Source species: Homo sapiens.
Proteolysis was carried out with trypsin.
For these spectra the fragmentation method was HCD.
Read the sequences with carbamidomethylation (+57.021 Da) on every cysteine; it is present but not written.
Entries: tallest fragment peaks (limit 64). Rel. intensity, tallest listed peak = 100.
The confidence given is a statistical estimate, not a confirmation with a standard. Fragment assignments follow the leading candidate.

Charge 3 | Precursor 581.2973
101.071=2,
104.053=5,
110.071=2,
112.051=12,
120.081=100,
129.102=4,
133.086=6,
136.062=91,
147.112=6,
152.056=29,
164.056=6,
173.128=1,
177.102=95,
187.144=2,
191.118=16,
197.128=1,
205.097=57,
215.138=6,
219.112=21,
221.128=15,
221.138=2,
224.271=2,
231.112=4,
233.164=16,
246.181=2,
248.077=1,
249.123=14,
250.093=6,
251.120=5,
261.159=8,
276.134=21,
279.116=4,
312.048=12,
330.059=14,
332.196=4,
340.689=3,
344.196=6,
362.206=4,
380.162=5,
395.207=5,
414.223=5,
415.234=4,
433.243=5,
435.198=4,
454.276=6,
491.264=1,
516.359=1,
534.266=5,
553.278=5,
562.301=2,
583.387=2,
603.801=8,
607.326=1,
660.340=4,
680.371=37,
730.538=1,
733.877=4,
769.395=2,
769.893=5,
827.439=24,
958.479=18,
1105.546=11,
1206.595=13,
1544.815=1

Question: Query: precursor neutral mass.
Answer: That works out to 1740.870 Da: (m/z − 1.00728) × 3.

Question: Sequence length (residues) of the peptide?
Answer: Number of residues: 15.

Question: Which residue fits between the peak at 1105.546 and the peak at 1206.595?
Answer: The separation is 101.049, consistent with threonine (T) at residue mass 101.048.

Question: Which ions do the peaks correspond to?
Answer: y1+ +K (147.11), y2+ +V (246.18), y4+ +HA (454.28), y6+ +PE (680.37), y6++ (340.69), y7+ +F (827.44), y7++ (414.22), y8+ +M (958.48), y9+ +F (1105.55), y9++ (553.28), y10+ +T (1206.60), y10++ (603.80), y11++ +I (660.34), y12++ +F (733.88), y13++ +A (769.40), b2+ +GF (205.10), b3+ +A (276.13), y1-H2O+ (129.10), a2+ (177.10), IT-CO internal (187.14), FA-CO internal (191.12), IT-H2O internal (197.13), IT internal (215.14), FA internal (219.11), TF-CO internal (221.13), TF-H2O internal (231.11), FI-CO internal (233.16), TF internal (249.12), FM-CO internal (251.12), FI internal (261.16), FM internal (279.12), AFI internal (332.20), FIT-H2O internal (344.20), FIT internal (362.21), TFM internal (380.16), AFIT internal (433.24), PEHA internal (435.20), PEHAV internal (534.27), imm. M (104.05), imm. H (110.07), imm. F (120.08)

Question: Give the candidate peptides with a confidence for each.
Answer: GFAFITFMFPEHAVK [0.99]

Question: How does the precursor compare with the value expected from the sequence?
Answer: The computed m/z is 581.2972; the error is therefore +0.2 ppm.

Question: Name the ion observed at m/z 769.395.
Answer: You are looking at y13++ at m/z 769.395, which corresponds to the last 13 residues (AFITFMFPEHAVK), charge 2+.

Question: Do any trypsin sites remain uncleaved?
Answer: It has none.

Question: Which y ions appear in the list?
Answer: y1, y2, y4, y6, y7, y8, y9, y10, y11, y12 and y13.